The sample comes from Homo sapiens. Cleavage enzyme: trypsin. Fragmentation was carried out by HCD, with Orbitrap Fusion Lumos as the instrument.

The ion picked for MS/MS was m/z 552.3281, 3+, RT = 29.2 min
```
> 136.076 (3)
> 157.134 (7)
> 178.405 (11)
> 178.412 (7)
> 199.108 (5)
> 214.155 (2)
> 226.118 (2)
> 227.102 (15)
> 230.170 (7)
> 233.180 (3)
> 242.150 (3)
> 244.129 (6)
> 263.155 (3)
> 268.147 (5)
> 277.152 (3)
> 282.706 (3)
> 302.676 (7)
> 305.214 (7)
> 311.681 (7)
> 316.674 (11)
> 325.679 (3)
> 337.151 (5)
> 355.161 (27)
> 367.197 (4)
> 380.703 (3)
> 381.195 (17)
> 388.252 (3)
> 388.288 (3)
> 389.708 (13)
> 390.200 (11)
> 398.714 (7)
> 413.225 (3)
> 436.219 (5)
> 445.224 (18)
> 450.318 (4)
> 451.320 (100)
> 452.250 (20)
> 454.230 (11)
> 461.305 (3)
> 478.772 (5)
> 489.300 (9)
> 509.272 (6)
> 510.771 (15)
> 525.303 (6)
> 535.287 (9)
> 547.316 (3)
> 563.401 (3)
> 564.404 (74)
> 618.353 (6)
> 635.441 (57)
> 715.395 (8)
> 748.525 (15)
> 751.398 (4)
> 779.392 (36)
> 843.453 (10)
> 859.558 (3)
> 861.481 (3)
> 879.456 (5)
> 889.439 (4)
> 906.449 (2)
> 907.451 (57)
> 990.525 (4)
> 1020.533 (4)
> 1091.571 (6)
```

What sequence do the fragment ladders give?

Neutral precursor mass: 1653.962 Da, from m/z 552.3281 at charge 3+.

From the C-terminus, the y series, with water plus one proton (19.018) as its origin:
y1 451.320: +432.302 = K(+304.21)
y2 564.404: +113.084 = L/I
y3 635.441: +71.037 = A
y4 748.525: +113.084 = L/I
MH+ minus the last y ion: 906.44 = residues left unassigned

b series, reading in from the N-terminus, initial value a proton (1.007):
b1 452.250: +451.243 = M(+15.99) with the terminal +304.21
b(n) 779.392: +327.142 = residues left unassigned
b(n) 907.451: +128.059 = Q
b(n) 1020.533: +113.082 = L/I
b(n) 1091.571: +71.038 = A
What is left from the last b ion to MH+ less water: 545.39 = a gap, perhaps K(+304.21) + L/I

These steps get as far as [TMTpro]-M[Oxidation][gap 327.142]QLALK[TMTpro], leaving the gaps open. L is written for L/I.

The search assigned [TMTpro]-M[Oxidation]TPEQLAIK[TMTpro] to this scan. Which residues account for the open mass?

TPE accounts for the 327.142 gap (calc. 327.143).
Total: 1653.962 Da calculated, 1653.962 Da from the precursor.

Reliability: firm
Fragment ions: TP internal at 199.108, QL-CO internal at 214.155, PE internal at 227.102, QL internal at 242.150, y2++ at 282.706, cleaved tag at 305.214, PEQ-H2O internal at 337.151, PEQ internal at 355.161, y1 at 451.320, b1 at 452.250, b2-CH4SO at 489.300, a2 at 525.303, b2-H2O at 535.287, y2 at 564.404, y3 at 635.441, b4-CH4SO at 715.395, y4 at 748.525, a4 at 751.398, b4 at 779.392, b5-CH4SO at 843.453, y5-NH3 at 859.558, a5 at 879.456, b5-H2O at 889.439, b5 at 907.451, b6 at 1020.533, b7 at 1091.571